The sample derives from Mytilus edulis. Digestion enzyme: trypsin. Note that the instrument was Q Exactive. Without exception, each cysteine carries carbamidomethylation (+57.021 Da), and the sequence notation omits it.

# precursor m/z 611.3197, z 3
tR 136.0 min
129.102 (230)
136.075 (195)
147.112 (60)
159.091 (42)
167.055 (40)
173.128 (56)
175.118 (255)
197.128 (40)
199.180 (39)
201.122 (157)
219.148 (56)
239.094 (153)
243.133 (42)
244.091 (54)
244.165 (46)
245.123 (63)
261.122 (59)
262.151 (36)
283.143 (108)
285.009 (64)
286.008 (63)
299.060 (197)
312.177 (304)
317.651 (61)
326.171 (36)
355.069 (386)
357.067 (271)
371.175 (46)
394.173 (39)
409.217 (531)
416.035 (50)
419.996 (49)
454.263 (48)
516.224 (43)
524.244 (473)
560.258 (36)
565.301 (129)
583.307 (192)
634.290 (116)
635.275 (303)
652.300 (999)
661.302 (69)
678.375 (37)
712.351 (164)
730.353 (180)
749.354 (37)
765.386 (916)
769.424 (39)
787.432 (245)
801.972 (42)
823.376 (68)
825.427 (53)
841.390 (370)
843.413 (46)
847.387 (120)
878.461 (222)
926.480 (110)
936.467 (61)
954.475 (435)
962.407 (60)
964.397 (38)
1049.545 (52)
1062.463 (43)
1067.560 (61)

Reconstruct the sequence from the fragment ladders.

For the precursor at m/z 611.3197 in charge state 3+, the neutral mass is 1830.937 Da.

The y series goes from the C-terminus, and its starting value is water plus a proton (19.018):
y1 175.118: +156.100 = R
y2 262.151: +87.033 = S
y3 409.217: +147.066 = F
y4 524.244: +115.027 = D
y5 652.300: +128.056 = Q
y6 765.386: +113.086 = L/I
y7 878.461: +113.075 = L/I
MH+ exceeds the last y ion by 953.48, corresponding to residues not identified by this step

Beginning at a proton (1.007), read the b ions from the N-terminus:
b? 326.171: +325.164 = residues not identified by this step
b? 454.263: +128.092 = K
b? 583.307: +129.044 = E
b? 712.351: +129.044 = E
b? 841.390: +129.039 = E
b? 954.475: +113.085 = L/I
b? 1067.560: +113.085 = L/I

Putting the steps together: <325.164>KEEELLLQDFSR. This is not a full sequence. Mass does not tell L from I, so L stands for either.

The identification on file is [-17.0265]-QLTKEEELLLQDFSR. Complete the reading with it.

[-17.0265]-QLT accounts for the 325.164 gap (calc. 325.164).
Its calculated mass is 1830.936 Da, and the precursor gives 1830.937.

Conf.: 0.99
Interpreted peaks:
mz,ion
175.118,y1
197.128,a2
243.133,internal-EL
244.091,internal-QD
245.123,y2-NH3
262.151,y2
317.651,y5-H2O++
326.171,b3
409.217,y3
454.263,b4
524.244,y4
565.301,b5-H2O
583.307,b5
634.290,y5-H2O
635.275,y5-NH3
652.300,y5
712.351,b6
765.386,y6
823.376,b7-H2O
841.390,b7
878.461,y7
926.480,a8
936.467,b8-H2O
954.475,b8
1049.545,b9-H2O
1067.560,b9